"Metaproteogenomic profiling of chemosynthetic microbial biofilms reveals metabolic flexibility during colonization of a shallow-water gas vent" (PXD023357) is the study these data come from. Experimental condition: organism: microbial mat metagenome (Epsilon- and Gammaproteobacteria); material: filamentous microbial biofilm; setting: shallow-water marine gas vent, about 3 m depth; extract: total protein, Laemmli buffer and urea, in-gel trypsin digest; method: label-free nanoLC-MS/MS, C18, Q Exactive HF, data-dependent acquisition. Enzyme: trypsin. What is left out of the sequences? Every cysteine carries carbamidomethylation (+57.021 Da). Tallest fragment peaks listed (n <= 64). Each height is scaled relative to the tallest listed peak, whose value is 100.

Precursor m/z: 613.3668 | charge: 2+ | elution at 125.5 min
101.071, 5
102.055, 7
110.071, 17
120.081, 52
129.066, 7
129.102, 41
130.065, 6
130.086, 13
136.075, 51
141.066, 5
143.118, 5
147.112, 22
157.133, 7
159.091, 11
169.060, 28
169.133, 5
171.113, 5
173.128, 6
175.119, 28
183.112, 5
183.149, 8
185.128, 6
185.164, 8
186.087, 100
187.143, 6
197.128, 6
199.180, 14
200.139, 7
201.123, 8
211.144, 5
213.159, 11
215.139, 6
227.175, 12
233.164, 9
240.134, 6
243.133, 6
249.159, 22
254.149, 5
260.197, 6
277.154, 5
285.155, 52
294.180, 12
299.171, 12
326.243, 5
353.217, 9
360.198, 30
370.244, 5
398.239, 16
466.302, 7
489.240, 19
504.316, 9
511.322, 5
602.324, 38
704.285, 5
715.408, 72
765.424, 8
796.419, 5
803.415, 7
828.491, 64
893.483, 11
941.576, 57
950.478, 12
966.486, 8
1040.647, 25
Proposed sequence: GQVLILLEGQR (prob. 99%)
Formula: C54H96N16O16
Calculated mass: 1224.7190 Da
Mass error: +0.0 ppm
Marked peaks: [(101.071, "immonium Q"), (102.055, "immonium E"), (169.060, "b2-NH3"), (175.119, "y1"), (185.164, "int VL-CO"), (186.087, "b2"), (199.180, "int LI-CO"), (213.159, "int VL"), (215.139, "int LE-CO"), (227.175, "int LI"), (243.133, "int LE"), (285.155, "b3"), (326.243, "int VLI"), (360.198, "y3"), (370.244, "a4"), (398.239, "b4"), (489.240, "y4"), (511.322, "b5"), (602.324, "y5"), (715.408, "y6"), (828.491, "y7"), (941.576, "y8"), (1040.647, "y9")]